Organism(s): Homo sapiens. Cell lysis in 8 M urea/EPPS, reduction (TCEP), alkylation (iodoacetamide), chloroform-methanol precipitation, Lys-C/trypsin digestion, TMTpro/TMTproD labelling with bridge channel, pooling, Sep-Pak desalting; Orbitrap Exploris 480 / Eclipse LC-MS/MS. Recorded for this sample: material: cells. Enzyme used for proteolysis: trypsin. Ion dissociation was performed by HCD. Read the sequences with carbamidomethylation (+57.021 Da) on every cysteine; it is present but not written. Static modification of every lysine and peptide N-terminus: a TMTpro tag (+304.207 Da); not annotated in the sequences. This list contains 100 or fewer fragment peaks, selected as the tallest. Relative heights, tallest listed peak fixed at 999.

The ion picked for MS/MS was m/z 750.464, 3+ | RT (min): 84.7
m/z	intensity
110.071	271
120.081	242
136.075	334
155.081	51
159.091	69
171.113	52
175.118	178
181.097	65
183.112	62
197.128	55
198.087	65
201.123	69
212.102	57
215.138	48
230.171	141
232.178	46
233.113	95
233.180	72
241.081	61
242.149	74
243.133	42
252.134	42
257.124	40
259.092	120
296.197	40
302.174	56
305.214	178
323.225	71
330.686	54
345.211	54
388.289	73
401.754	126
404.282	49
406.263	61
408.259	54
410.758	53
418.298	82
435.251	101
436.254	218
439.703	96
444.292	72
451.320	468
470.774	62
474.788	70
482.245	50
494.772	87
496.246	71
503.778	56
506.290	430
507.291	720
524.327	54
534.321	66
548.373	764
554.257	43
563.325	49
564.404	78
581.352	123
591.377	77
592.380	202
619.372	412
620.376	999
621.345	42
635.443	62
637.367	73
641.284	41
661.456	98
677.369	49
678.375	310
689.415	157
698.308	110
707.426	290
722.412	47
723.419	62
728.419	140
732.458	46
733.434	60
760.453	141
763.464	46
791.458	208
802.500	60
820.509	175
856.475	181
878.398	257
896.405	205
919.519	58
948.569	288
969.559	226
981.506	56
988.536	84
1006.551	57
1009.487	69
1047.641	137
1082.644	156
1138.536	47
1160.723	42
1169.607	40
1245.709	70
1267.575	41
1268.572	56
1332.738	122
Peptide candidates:
1. TTLSIQVLTAQQLPK - high, 99%
Molecular formula: C89[13C]14H179N21[15N]4O29
Share of listed intensity explained: 21%
Cleavages seen: 9 of 14
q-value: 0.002
Taxon: Homo sapiens
Order not shown by the fragments: T2-S4, T9-Q12
Ions assigned: 305.214 intact tag; 406.263 b1; 451.320 y1; 548.373 y2; 661.456 y3; 689.415 b4-H2O; 707.426 b4; 763.464 y11-NH3++; 802.500 b5-H2O; 820.509 b5; 948.569 b6; 1047.641 b7; 1160.723 b8